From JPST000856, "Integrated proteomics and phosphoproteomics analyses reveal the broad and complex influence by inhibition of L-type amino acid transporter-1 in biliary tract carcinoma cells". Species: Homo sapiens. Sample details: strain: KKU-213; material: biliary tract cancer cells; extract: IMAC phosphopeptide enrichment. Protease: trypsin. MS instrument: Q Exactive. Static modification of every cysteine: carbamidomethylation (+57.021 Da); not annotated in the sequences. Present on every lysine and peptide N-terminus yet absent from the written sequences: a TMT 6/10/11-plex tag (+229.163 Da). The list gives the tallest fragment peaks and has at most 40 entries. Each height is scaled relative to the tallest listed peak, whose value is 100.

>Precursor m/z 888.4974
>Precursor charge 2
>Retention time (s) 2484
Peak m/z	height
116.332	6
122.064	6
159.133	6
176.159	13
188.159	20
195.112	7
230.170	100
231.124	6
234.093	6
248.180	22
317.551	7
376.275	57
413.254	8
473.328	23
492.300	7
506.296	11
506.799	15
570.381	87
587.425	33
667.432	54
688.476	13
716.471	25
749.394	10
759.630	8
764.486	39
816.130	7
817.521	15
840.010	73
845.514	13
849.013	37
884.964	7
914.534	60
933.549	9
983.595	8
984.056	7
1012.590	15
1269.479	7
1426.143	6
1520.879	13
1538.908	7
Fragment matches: 195.11 is int(PP) | 230.17 is tag ion | 376.28 is y1 | 473.33 is y2 | 506.30 is b5-H3PO4++ | 570.38 is y3 | 587.43 is b1 | 667.43 is y4 | 688.48 is a2 | 716.47 is b2 | 764.49 is y5 | 817.52 is a3 | 845.51 is b3 | 914.53 is b4-H3PO4
Peptide call: KEES(ph)PPPPK
Certainty: very high
Formula: C69[13C]12H134N14[15N]3O24P | Calculated mass: 1774.9839 Da | Intensity explained: 61% | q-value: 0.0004